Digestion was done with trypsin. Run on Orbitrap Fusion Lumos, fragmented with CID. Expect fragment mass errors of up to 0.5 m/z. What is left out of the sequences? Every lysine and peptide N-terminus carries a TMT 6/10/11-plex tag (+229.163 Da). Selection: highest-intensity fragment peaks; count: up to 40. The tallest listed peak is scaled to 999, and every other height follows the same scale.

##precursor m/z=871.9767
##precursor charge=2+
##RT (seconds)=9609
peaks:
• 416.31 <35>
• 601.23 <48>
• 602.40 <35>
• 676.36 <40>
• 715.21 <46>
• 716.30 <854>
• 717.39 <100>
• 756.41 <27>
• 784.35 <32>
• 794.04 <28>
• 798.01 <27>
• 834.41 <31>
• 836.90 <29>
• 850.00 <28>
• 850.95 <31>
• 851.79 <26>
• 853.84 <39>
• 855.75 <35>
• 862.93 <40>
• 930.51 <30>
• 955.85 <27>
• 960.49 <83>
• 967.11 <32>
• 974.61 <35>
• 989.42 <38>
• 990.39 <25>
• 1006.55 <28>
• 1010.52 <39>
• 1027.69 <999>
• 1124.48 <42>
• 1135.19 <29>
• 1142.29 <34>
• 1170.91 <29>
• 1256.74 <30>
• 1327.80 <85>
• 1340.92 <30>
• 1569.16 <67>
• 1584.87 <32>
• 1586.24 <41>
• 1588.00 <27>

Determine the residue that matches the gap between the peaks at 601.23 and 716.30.
The match is aspartate (D): gap 115.07, residue mass 115.03.

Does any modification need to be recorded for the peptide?
No, none.

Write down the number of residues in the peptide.
It has 13 residues.

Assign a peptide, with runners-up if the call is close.
WANDPFPIVALDR
ID confidence: 99%

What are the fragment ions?
y8 930.51
y9 1027.69
y11 1256.74
y12 1327.80
b1 416.31
b3 601.23
b4 716.30
b6 960.49
b10 1340.92
y9-NH3 1010.52
parent-H2O++ 862.93
b4 isotope 717.39

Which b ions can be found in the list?
b1, b3, b4, b6 and b10.

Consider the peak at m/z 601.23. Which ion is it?
Peak at m/z 601.23, assigned b3: the first 3 residues (WAN), charge 1+.